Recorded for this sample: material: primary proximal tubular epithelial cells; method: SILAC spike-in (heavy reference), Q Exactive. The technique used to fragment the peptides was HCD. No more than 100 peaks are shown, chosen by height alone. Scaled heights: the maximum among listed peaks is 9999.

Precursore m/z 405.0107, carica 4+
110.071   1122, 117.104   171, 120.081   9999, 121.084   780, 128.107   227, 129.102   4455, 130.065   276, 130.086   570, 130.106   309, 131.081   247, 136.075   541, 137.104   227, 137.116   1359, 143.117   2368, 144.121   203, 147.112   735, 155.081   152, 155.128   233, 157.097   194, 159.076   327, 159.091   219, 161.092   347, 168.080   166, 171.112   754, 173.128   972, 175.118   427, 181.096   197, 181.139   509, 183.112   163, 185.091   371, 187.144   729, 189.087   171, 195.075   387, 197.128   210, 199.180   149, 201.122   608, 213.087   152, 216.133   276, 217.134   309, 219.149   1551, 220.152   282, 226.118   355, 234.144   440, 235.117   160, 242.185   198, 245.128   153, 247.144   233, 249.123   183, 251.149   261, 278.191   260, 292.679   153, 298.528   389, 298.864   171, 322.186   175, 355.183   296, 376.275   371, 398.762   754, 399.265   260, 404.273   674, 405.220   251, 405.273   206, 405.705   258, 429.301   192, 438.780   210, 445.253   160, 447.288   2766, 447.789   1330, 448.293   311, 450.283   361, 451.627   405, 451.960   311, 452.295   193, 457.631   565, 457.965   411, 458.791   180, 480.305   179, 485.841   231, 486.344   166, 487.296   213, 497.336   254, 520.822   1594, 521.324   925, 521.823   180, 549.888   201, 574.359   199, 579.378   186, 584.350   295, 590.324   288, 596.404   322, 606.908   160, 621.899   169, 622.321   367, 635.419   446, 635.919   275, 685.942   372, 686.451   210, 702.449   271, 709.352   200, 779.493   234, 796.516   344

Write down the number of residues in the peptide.
14 amino acid residues.

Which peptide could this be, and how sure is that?
1. FVTGNKILRILKSK - very strong, 99%

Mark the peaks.
147.112 -> y1, 234.144 -> y2, 429.301 -> y7 2+, 485.841 -> y8 2+, 549.888 -> y9 2+, 606.908 -> y10 2+, 635.419 -> y11 2+, 685.942 -> y12 2+, 457.631 -> y12 3+, 247.144 -> b2, 129.102 -> y1-H2O, 130.086 -> y1-NH3, 216.133 -> y2-H2O, 219.149 -> a2, 120.081 -> immonium F, 121.084 -> immonium F M+1, 130.106 -> y1-H2O M+1, 220.152 -> a2 M+1, 457.965 -> y12 3+ M+1, 486.344 -> y8 2+ M+1, 635.919 -> y11 2+ M+1

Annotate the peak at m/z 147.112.
The identity of the m/z 147.112 peak is y1: the last residue (K), charge 1+.